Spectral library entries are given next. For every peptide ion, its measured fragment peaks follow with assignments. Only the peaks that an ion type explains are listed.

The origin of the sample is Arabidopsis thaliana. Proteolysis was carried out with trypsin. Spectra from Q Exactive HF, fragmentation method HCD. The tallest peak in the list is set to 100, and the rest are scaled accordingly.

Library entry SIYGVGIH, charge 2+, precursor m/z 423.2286
129.102 2 internal-GV-CO
136.075 33 Y immonium
156.076 68 y1
157.097 2 internal-GV
173.128 100 a2
193.097 2 internal-YG-CO
201.123 7 b2
214.118 5 internal-GVG
221.091 7 internal-YG
251.149 1 y2-H2O
269.160 6 y2
308.171 1 y3-H2O
320.159 2 internal-YGV
326.181 11 y3
377.180 7 internal-YGVG
425.249 4 y4
482.270 9 y5
645.332 6 y6
Assignment confidence: secure